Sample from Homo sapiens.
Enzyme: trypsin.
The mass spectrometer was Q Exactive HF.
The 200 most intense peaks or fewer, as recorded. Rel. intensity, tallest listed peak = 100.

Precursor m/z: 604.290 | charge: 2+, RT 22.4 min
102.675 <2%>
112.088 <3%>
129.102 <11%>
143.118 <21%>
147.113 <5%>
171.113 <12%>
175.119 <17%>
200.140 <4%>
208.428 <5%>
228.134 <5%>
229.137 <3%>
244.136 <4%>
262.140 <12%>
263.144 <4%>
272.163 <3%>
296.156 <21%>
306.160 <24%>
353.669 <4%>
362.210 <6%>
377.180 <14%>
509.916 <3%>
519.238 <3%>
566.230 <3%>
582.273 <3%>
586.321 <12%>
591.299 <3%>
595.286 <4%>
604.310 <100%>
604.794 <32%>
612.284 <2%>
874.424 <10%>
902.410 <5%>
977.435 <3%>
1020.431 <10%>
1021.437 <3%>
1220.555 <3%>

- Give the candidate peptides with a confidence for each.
  AVTTEDREMR
Match confidence: 99%

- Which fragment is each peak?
  - 306.16: y2
- 143.12: a2
- 175.12: y1
- 171.11: b2
- 1020.43: y8-NH3
- 874.42: a8
- 902.41: b8
- 353.67: y5++
- 595.29: p-H2O++
- 1021.44: y8-NH3 M+1
- 591.30: y4
- 112.09: imm(R-NH3)
- 519.24: y8++
- 272.16: b3

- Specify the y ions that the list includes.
  y1, y2, y4, y5 and y8.

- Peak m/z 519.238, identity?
  m/z 519.238 corresponds to y8++, i.e. the last 8 residues (TTEDREMR), charge 2+.